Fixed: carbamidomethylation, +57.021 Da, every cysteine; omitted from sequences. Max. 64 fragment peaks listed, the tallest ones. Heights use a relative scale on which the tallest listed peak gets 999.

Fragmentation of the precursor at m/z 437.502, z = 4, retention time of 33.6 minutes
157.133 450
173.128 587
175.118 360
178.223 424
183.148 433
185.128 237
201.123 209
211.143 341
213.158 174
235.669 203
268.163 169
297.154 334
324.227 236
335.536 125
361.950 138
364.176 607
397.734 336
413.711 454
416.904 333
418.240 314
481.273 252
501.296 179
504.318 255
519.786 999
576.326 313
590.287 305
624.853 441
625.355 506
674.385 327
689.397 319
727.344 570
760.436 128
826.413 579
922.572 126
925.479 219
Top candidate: AAALTAPLLVVHGDKDR
Reliability: firm
Formula: C77H131N23O23; Theoretical neutral mass: 1745.9788 Da; Matched intensity: 68%; Cleavages seen: 9 of 16; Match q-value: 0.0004; Taxon: Mycolicibacterium smegmatis; Neutral mass: 1745.979 Da; Residues whose order the peaks leave open: A1-A6, G13-D14, K15-D16
Assigned peaks: 175.118 y1+, 418.240 y3+, 590.287 y5+, 727.344 y6+, 364.176 y6++, 826.413 y7+, 413.711 y7++, 925.479 y8+, 519.786 y9++, 576.326 y10++, 624.853 y11++, 416.904 y11+++, 481.273 b6-H2O+, 157.133 internal-AL-CO, 183.148 internal-PL-CO, 185.128 internal-AL, 211.143 internal-PL, 213.158 internal-LV, 324.227 internal-PLL, 625.355 y11++ isotope

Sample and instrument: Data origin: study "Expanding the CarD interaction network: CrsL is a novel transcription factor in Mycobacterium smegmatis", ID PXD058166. Organism: Mycolicibacterium smegmatis. Recorded for this sample: material: cells; genotype: CarD-FLAG; treatment: anhydrotetracycline induction; dose: 1 ng/mL anhydrotetracycline; time: exponential phase (6 h); medium: Middlebrook 7H9 with 0.2% glycerol and 0.05% Tween 80; extract: anti-FLAG immunoprecipitation eluate. Proteolysis: trypsin. Instrument: Orbitrap Fusion Lumos, HCD.